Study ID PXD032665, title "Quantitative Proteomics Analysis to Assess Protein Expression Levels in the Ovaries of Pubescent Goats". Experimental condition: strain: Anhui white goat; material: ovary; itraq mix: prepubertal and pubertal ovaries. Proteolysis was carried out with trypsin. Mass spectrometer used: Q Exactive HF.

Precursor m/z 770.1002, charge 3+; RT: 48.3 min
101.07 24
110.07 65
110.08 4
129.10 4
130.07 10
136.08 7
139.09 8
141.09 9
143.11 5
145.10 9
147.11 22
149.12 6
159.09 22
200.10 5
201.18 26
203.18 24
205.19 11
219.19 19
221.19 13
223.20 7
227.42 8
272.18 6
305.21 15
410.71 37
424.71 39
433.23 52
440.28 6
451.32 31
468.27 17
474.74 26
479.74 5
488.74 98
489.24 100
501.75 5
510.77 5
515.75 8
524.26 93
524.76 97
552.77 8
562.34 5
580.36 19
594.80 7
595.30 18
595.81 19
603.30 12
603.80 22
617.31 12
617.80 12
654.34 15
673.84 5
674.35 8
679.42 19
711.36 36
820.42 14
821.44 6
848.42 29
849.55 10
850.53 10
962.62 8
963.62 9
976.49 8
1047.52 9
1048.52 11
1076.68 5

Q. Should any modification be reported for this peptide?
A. Yes, modified as follows: an iTRAQ 8-plex tag on the N-terminus and an iTRAQ 8-plex tag on K15.

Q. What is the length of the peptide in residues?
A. A total of 15 residues.

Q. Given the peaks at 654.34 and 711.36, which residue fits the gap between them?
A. The spacing comes out at 57.02. That corresponds to glycine (G), residue mass 57.02.

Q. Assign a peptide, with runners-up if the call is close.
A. (itraq8)-YGEGHQAWIIGIVEK(itraq8)
Match confidence: very strong, 99%

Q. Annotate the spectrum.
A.
489.24  b6 2+ isotope
488.74  b6 2+
524.76  b7 2+ isotope
524.26  b7 2+
110.07  Imm-H
424.71  b5 2+
711.36  b4
451.32  y1
848.42  b5
101.07  Imm-Q
159.09  Imm-W
580.36  y2
679.42  y3
468.27  b1
654.34  b3
820.42  a5
617.31  b8 2+
1048.52  b7 isotope
963.62  y6 isotope
1047.52  b7
515.75  b7-NH3 2+
962.62  y6
976.49  b6
136.08  Imm-Y
440.28  a1
200.10  int QA
479.74  b6-H2O 2+
562.34  y2-H2O
673.84  b9 2+

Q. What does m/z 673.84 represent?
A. m/z: 673.84 | Ion: b9 2+ | Description: the first 9 residues (YGEGHQAWI), charge 2+

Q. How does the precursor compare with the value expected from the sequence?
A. Error -2.1 ppm vs. calculated m/z 770.1018.

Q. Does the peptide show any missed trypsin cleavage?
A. Count: 0.

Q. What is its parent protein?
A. Selenide, water dikinase 1 (SEPHS1, A0A452GAE9), residues 345 to 359 (other genes whose proteins hold it: 1).